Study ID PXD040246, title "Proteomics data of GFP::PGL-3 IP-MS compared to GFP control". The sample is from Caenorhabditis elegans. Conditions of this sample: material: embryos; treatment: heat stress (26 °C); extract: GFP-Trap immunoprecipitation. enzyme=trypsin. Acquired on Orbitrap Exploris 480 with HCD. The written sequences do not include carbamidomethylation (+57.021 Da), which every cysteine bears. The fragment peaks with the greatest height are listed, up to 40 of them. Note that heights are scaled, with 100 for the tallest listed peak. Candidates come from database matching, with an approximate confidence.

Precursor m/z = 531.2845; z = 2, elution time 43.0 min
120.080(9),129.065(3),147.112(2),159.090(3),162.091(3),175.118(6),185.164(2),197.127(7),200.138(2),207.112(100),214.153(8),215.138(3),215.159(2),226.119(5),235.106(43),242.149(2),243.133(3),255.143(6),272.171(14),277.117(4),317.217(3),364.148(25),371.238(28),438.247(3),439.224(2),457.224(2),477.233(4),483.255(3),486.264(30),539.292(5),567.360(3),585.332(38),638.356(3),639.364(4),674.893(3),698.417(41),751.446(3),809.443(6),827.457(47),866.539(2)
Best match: SFELVDVPR (near certain)
Modified residues: none | Monoisotopic mass: 1060.5553 Da | Precursor error: -0.8 ppm | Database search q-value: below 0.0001 | Source protein: Nuclear pore protein (npp-13, Q9BKT9) | Taxon: Caenorhabditis elegans | Order taken from the database: S1-F2
Labelled peaks:
175.12,y1+
272.17,y2+
371.24,y3+
486.26,y4+
585.33,y5+
698.42,y6+
827.46,y7+
235.11,b2+
364.15,b3+
477.23,b4+
255.14,y2-NH3+
809.44,y7-H2O+
207.11,a2+
197.13,int(VP)
215.14,int(EL-CO)
243.13,int(EL)
277.12,int(FE)
457.22,int(ELVD)
120.08,F immonium